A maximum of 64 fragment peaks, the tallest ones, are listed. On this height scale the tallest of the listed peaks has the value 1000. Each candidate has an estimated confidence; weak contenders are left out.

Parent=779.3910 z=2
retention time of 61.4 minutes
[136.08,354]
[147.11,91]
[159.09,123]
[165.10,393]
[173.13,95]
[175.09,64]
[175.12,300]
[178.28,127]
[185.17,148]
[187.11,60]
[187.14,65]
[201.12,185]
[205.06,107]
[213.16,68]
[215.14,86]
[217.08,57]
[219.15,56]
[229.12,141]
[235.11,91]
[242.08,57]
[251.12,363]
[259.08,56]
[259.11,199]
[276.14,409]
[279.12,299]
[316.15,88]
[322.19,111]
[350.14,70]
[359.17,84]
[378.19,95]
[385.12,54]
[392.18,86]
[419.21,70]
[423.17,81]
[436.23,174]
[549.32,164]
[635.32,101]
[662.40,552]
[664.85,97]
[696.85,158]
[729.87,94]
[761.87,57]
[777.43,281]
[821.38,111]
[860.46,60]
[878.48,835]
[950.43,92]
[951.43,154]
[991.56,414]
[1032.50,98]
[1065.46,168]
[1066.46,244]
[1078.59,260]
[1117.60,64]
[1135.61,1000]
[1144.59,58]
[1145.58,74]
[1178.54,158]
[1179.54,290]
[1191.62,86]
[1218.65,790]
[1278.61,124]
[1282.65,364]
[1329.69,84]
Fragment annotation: 175.12 (y1); 322.19 (y2); 436.23 (y3); 549.32 (y4); 662.40 (y5); 777.43 (y6); 878.48 (y7); 991.56 (y8); 1078.59 (y9); 1135.61 (y10); 1282.65 (y11); 276.14 (b2); 423.17 (b3); 419.21 (y3-NH3); 860.46 (y7-H2O); 1117.60 (y10-H2O); 1218.65 (y11-CH4SO); 696.85 (y12-H2O^2); 259.11 (b2-NH3); 359.17 (b3-CH4SO); 173.13 (int SI-CO); 187.14 (int IT-CO); 201.12 (int SI); 205.06 (int M[+15.9949]G); 215.14 (int IT); 217.08 (int TD); 229.12 (int DL)
Sequences that fit:
1. FQM[+15.9949]GSITDLLNFR: 0.99
Elemental formula: C69H108N18O21S | Monoisotopic mass: 1556.7657 Da | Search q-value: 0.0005

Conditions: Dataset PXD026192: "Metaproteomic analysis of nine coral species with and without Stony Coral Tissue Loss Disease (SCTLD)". Experimental condition: organism: Pseudodiploria clivosa; material: coral nubbin (tissue with skeleton). Proteins were digested with trypsin. Acquisition was done on Orbitrap Fusion Lumos.